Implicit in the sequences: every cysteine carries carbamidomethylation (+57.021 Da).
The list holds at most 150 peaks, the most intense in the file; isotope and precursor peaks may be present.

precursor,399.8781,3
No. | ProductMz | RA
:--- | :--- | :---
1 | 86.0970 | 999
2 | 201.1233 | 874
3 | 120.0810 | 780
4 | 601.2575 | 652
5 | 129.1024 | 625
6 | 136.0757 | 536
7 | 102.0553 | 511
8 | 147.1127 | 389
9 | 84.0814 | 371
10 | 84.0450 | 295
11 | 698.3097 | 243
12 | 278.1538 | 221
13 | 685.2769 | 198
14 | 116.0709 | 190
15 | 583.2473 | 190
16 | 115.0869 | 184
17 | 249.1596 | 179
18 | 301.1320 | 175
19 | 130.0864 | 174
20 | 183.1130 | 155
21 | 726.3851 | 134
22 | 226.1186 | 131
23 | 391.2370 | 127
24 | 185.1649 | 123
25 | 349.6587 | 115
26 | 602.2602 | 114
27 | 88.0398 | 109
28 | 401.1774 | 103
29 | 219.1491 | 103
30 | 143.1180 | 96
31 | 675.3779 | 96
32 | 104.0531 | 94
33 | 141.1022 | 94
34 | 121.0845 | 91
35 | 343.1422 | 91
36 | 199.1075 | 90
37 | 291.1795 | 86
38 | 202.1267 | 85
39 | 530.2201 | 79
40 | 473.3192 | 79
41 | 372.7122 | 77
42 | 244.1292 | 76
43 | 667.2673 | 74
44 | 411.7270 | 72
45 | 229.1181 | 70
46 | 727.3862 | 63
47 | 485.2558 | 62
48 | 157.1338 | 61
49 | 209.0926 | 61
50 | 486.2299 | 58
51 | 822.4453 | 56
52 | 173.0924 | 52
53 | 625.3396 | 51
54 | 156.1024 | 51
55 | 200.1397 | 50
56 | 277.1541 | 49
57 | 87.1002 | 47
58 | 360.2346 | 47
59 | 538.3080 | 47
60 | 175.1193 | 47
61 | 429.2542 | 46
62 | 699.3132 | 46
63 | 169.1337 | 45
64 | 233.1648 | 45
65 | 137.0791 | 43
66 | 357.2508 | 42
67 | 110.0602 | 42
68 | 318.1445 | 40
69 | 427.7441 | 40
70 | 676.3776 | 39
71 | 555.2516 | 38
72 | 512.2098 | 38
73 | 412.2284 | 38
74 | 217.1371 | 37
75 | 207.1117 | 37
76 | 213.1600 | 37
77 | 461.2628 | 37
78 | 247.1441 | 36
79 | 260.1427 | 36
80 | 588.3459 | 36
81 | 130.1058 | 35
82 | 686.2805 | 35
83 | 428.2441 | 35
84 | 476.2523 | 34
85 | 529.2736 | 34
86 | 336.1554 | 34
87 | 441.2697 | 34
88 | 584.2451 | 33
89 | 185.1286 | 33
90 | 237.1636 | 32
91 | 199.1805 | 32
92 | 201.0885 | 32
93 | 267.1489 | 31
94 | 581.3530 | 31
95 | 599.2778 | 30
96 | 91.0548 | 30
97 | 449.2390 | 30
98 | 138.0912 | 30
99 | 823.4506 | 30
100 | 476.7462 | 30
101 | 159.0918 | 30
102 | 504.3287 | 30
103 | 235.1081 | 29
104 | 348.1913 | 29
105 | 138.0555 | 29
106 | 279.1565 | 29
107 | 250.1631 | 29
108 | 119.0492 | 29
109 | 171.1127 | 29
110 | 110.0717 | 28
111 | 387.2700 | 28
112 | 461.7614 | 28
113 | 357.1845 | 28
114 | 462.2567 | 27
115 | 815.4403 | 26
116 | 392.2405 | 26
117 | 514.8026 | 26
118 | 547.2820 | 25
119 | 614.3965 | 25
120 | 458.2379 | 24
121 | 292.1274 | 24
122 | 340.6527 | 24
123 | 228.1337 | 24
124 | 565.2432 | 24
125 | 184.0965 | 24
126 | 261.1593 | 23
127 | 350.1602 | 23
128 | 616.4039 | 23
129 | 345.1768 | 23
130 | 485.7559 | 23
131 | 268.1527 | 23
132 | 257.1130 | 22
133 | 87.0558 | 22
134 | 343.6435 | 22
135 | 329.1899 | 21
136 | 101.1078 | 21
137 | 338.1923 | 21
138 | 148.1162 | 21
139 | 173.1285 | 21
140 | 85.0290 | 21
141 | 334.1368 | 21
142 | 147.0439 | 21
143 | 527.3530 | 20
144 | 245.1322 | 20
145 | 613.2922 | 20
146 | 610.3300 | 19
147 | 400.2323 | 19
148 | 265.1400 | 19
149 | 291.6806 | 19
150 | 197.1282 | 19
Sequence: DLDKTSFLMK
Confidence in the match: 99%
Modifications: none; Calculated monoisotopic mass: 1196.6111 Da; Mass error: +1.1 ppm; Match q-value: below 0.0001; Measured neutral mass: 1196.612 Da; Order not shown by the fragments: D1-L2
Labelled peaks: 86.0970 is imm(L/I), 201.1233 is a2, 120.0810 is imm(F), 129.1024 is y1-H2O, 147.1127 is y1, 84.0814 is imm(K-NH3), 278.1538 is y2, 130.0864 is y1-NH3, 726.3851 is y6, 391.2370 is y3, 88.0398 is a1, 104.0531 is imm(M), 121.0845 is imm(F) M+1, 202.1267 is a2 M+1, 229.1181 is b2, 727.3862 is y6 M+1, 485.2558 is y8^2, 625.3396 is y5, 87.1002 is imm(L/I) M+1, 538.3080 is y4, 318.1445 is internal-TSF-H2O, 427.7441 is y7^2, 260.1427 is y2-H2O, 130.1058 is y1-H2O M+1, 428.2441 is y7^2 M+1, 476.2523 is y8-H2O^2, 336.1554 is internal-TSF, 449.2390 is internal-TSFL, 476.7462 is y8-NH3^2, 348.1913 is internal-SFL, 279.1565 is y2 M+1, 392.2405 is y3 M+1, 345.1768 is internal-DKT, 485.7559 is y8^2 M+1, 101.1078 is imm(K), 148.1162 is y1 M+1
Further peaks fit a co-eluting peptide: YLVFSDIGRK, charge 3, m/z 399.89; its peaks: 277.1541 is b2, 360.2346 is y3, 473.3192 is y4, 588.3459 is y5, 675.3779 is y6, 822.4453 is y7

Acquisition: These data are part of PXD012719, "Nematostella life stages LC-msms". Sample: Nematostella vectensis. Protease used: trypsin. Spectra from Q Exactive, fragmentation method HCD.